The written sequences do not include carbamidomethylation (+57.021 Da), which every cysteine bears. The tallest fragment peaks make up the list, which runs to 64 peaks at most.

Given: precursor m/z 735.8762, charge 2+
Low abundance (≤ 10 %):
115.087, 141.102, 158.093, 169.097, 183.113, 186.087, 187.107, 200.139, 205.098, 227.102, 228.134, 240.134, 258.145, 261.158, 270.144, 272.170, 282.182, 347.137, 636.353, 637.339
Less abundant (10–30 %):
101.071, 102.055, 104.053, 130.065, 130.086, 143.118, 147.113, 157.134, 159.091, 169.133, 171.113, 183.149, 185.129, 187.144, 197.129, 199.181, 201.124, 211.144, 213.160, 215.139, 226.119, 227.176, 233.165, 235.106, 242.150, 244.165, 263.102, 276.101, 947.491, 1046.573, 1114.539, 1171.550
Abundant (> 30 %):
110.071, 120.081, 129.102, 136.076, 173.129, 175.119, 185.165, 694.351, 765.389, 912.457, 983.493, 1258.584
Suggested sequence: VLSGMAFAGFVSER
Estimated confidence: 99%
Molecular formula: C66H103N17O19S | Mass error: +2.8 ppm | Intensity explained: 42% | Bond coverage: 8 of 13 | Source protein: Myotubularin-related protein 13 (SBF2, Q86WG5) | Residues: 407-420 | Protein's organism: Homo sapiens
Peak labels: 175.119 [y1], 694.351 [y6], 765.389 [y7], 912.457 [y8], 983.493 [y9], 1114.539 [y10], 1171.550 [y11], 1258.584 [y12], 213.160 [b2], 158.093 [y1-NH3], 282.182 [b3-H2O], 185.165 [a2], 240.134 [int. LSG-H2O], 258.145 [int. LSG], 276.101 [int. SGM], 347.137 [int. SGMA], 102.055 [imm(E)], 104.053 [imm(M)], 120.081 [imm(F)]

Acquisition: Sample source (organism): Homo sapiens. Sample conditions: strain: VCaP; material: prostate cancer cell line. The digest was prepared with trypsin. Recorded with HCD fragmentation (instrument: Q Exactive Plus).